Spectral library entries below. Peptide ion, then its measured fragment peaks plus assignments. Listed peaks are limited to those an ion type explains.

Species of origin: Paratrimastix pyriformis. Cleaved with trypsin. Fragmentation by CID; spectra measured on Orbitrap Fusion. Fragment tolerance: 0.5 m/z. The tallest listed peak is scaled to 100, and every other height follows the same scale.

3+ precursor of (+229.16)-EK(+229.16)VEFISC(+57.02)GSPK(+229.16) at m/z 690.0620
376.32	13	y(1)
408.35	5	b(3)^2
473.11	100	b(4)^2
546.39	62	b(5)^2
560.36	10	y(3)
599.41	3	y(4)-H2O
602.88	65	b(6)^2
617.35	30	y(4)
637.47	12	b(7)-H2O^2
646.42	34	b(7)^2
684.00	9	p-H2O^3
717.49	14	b(8)-H2O^2
726.41	15	b(8)^2
754.99	22	b(9)^2
777.39	18	y(5)
789.44	12	b(10)-H2O^2
798.47	48	b(10)^2
837.92	8	b(11)-H2O^2
855.67	8	y(11)^2
864.44	43	y(6)
977.49	7	y(7)
1091.72	4	b(5)
1107.59	4	y(8)-NH3
1204.87	5	b(6)
1291.86	3	b(7)
How sure: 0.99

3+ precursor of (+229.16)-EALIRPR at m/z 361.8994
157.06	9	y(1)-H2O
158.05	10	y(1)-NH3
175.15	45	y(1)
254.24	14	y(2)-H2O
271.24	12	y(4)^2
272.21	79	y(2)
327.86	9	y(5)^2
331.26	40	a(1)
355.87	67	p-H2O^3
406.77	44	b(5)^2
411.26	63	y(3)-NH3
430.24	100	b(2)
431.22	9	b(2) iso1
455.27	37	b(6)^2
541.35	8	y(4)
543.33	100	b(3)
544.31	9	b(3) iso1
656.36	11	b(4)
How sure: 0.98